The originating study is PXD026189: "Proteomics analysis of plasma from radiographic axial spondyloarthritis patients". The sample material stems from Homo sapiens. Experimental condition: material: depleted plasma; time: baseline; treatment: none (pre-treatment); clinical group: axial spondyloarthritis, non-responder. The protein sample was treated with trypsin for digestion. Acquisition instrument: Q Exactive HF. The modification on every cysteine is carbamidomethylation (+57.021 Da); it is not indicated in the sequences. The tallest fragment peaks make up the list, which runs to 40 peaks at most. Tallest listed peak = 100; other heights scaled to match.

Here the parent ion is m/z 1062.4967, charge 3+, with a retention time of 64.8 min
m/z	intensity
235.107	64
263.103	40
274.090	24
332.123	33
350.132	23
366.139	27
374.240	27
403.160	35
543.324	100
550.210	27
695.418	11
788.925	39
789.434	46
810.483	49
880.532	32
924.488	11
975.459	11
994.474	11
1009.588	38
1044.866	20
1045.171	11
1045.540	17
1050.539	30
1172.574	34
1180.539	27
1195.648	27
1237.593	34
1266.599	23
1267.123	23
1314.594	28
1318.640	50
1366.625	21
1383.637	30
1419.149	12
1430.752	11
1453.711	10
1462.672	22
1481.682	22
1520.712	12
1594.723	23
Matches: {"DFSAEYEEDGKYEGLQEWEGKAHLNIK": "90%"}
Modifications: none
Elemental formula: C142H205N35O49
Monoisotopic mass: 3184.4625 Da
Precursor error: +1.8 ppm
Intensity explained: 42%
Bonds covered: 10 of 26
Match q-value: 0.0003
Protein's organism: Homo sapiens
Residues the ladder does not order: D1-F2, A4-E5, Y6-E7, E8-D9, G10-E17, G20-K21, A22-L24, N25-K27
Matched peaks: 235.107 [a2], 263.103 [b2], 332.123 [b3-H2O], 350.132 [b3], 374.240 [y3], 403.160 [b4-H2O], 550.210 [b5], 695.418 [y6], 880.532 [y8], 1009.588 [y9], 1050.539 [y18²⁺], 1172.574 [y20²⁺], 1195.648 [y10], 1318.640 [y22²⁺]